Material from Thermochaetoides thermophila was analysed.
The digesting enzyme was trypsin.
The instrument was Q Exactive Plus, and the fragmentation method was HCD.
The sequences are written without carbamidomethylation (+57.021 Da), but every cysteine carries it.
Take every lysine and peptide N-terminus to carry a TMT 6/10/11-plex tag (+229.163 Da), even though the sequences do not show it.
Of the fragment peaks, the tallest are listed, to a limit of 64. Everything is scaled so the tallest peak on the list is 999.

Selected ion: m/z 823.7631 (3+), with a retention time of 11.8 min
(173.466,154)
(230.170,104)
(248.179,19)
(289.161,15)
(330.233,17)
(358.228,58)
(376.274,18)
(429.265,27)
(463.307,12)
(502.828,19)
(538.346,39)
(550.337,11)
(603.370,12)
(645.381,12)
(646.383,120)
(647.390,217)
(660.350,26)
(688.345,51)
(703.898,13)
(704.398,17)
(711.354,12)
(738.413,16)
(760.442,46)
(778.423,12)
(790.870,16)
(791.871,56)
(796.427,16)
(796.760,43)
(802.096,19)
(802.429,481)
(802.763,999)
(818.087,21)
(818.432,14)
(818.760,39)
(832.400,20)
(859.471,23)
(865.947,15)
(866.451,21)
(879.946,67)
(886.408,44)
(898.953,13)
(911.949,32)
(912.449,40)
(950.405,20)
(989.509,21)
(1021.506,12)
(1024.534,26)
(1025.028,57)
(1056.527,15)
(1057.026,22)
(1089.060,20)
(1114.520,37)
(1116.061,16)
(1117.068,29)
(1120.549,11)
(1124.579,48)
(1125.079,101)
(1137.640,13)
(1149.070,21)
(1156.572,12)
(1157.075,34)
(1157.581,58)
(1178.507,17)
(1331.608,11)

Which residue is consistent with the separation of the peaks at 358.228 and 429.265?
It works out to 71.037, which fits alanine (A) (residue mass 71.037).

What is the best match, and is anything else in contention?
  QAGSDM[+15.9949]DIDSEAKPSSK, 99%

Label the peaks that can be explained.
230.17 [intact tag] | 330.23 [a1] | 358.23 [b1] | 376.27 [y1] | 429.27 [b2] | 463.31 [y2] | 502.83 [y5++] | 538.35 [y6++] | 550.34 [y3] | 646.38 [y8++] | 647.39 [y4] | 660.35 [a5] | 688.35 [b5] | 703.90 [y9++] | 704.40 [y9++ M+1] | 760.44 [y10++] | 802.43 [p-CH4SO+++] | 802.76 [p-CH4SO+++ M+1] | 818.09 [p-NH3+++] | 886.41 [b7-CH4SO] | 911.95 [b13++] | 912.45 [b13++ M+1] | 950.41 [b7] | 1024.53 [y16-CH4SO++] | 1025.03 [y16-CH4SO++ M+1] | 1056.53 [y16++] | 1057.03 [y16++ M+1] | 1114.52 [b9-CH4SO] | 1178.51 [b9]

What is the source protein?
26S proteasome regulatory subunit-like protein (CTHT_0016490, G0S2A0, Chaetomium thermophilum), residues 161 to 177.

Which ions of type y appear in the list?
y1, y2, y3, y4, y5, y6, y8, y9, y10 and y16.

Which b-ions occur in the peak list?
b1, b2, b5, b7, b9 and b13.

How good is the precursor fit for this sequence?
The error is +0.1 ppm, given a calculated m/z of 823.7630.